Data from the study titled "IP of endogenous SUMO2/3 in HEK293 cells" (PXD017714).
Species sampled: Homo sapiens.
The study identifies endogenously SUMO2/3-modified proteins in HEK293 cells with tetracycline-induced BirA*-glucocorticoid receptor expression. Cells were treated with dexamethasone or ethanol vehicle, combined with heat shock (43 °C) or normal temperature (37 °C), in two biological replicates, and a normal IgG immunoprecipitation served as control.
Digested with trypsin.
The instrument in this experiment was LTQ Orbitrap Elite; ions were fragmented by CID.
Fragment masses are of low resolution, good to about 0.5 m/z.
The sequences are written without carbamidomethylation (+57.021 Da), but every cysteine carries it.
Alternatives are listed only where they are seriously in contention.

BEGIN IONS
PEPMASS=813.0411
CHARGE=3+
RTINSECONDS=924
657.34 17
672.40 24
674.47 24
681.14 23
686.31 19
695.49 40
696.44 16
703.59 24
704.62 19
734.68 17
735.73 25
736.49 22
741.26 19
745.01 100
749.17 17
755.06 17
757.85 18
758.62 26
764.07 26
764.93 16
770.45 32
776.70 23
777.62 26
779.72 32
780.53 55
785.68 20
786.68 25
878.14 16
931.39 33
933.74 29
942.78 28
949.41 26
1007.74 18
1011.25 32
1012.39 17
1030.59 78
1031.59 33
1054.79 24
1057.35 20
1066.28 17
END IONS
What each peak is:
mz,ion
657.34,y6
1030.59,y9 +PLY
745.01,y13²⁺
878.14,y15²⁺ +EH
942.78,y16²⁺ +E
1011.25,y17²⁺ +H
1054.79,y18²⁺ +S
770.45,y20³⁺ +SL
949.41,b8
1066.28,b19²⁺
931.39,b8-H2O
695.49,b12-H2O²⁺
1031.59,y9+i
Best hit: ESLSHEEHPHSHPLYGHGVCK
Est. probability: 99%
Modifications: only the fixed ones
Elemental formula: C105H153N33O33S
Theoretical neutral mass: 2436.1029 Da
Error: -0.6 ppm
Cleavages seen: 9 of 20
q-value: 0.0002
Species: Homo sapiens
Precursor neutral mass: 2436.101 Da
Order not shown by the fragments: S2-L3, E7-H8, P9-H12, P13-Y15, G16-V19, C20-K21